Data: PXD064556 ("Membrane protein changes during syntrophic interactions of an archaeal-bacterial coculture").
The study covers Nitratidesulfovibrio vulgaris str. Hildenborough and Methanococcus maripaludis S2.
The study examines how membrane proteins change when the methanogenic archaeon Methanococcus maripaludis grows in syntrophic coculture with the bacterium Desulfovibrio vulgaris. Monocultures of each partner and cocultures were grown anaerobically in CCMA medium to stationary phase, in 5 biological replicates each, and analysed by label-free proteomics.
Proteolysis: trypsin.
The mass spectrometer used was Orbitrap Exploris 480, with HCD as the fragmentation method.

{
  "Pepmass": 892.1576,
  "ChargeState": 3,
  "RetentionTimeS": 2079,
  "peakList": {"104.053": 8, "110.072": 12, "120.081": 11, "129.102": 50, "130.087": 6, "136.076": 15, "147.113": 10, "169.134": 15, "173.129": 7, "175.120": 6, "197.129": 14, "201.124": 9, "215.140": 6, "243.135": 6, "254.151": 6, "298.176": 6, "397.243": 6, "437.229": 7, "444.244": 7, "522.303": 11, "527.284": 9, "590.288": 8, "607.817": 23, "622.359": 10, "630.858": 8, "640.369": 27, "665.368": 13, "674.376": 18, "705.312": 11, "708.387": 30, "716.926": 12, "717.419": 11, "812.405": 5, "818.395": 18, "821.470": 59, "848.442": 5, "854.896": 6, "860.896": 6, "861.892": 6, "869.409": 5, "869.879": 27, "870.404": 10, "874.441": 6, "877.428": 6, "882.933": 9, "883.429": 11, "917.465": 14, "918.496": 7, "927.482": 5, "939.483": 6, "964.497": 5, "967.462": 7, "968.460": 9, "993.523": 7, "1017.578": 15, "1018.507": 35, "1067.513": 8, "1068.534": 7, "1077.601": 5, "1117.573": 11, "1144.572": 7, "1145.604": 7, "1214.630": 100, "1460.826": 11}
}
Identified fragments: 147.11: y1+ +K; 590.29: y5+; 705.31: y6+ +D; 818.40: y7+ +I; 917.47: y8+ +V; 1018.51: y9+ +T; 1117.57: y10+ +V; 1214.63: y11+ +P; 607.82: y11++; 927.48: y17++; 1145.60: y20++ +HWI; 522.30: b5+; 708.39: b6+ +W; 821.47: b7+ +I; 1017.58: b9+ +PV; 630.86: b11++ +KD; 674.38: b12++ +S; 1460.83: b13+ +I; 129.10: y1-H2O+; 130.09: y1-NH3+; 918.50: y17-H2O++; 254.15: b3-H2O+; 665.37: b12-H2O++; 169.13: int(PV-CO); 173.13: int(SI-CO); 197.13: int(PV); 201.12: int(SI); 298.18: int(SIP); 397.24: int(SIPV); 437.23: int(IHW); 444.24: int(KDSI); 527.28: int(PVKDS); 640.37: int(PVKDSI); 110.07: imm(H)
Likeliest peptide: ASIIHWIPVKDSIPVTVIDENAEK
Assignment confidence: high
Mods: none; Precursor mass error: +4.9 ppm; Cleavages seen: 15 of 23; Protein match: Glutamate--tRNA ligase (gltX, Q6LYI0); Residues: 489-512; Residues the ladder does not order: A1-I4, P8-V9, K10-D11, E20-E23